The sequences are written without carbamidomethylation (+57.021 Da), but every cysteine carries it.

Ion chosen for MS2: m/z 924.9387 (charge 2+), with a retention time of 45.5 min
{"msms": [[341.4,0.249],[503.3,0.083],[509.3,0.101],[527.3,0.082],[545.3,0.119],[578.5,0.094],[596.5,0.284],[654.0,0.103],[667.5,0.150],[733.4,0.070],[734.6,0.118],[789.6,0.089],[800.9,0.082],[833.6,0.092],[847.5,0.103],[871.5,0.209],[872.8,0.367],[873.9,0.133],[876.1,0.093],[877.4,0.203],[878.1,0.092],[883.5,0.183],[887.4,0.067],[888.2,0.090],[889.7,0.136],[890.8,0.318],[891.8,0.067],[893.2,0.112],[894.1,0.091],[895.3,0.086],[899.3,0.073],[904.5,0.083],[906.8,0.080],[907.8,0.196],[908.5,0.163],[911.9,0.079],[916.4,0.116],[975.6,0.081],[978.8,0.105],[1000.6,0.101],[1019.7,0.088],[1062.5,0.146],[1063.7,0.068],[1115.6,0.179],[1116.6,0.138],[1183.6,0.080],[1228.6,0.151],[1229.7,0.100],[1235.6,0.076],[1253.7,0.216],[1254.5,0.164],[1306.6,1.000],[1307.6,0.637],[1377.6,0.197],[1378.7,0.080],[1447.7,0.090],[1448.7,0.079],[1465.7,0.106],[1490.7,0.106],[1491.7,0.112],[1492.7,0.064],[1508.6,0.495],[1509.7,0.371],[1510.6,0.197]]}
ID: SQEYLLDEGM(ox)APGTPPK - 90%
Calculated mass: 1847.8611 Da; Error: +0.9 ppm; Bonds covered: 7 of 16; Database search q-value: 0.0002; Protein match: Caskin-1 (Caskin1, Q6P9K8); Residues: 728-744; Protein's organism: Mus musculus; Precursor neutral mass: 1847.863 Da; Order not fixed by the main ion series: S1-L5, G9-M10, P12-T14, P15-K17
Fragment annotation: 341.4: y3, 578.5: y6-H2O, 596.5: y6, 667.5: y7, 734.6: b6, 871.5: y9, 872.8: y16-H2O++, 1000.6: y10, 1115.6: y11, 1116.6: y11 13C, 1228.6: y12, 1229.7: y12 13C, 1235.6: b11-H2O, 1253.7: b11, 1254.5: b11 13C, 1490.7: b14-H2O, 1491.7: b14-NH3, 1492.7: b14-NH3 13C, 1508.6: b14, 1509.7: b14 13C

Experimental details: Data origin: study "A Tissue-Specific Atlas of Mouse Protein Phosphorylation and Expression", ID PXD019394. Species sampled: Mus musculus. The enzyme used for digestion was trypsin. The peptide ions were fragmented by CID; the mass spectrometer was LTQ Orbitrap. Fragment masses are of low resolution, good to about 0.5 m/z.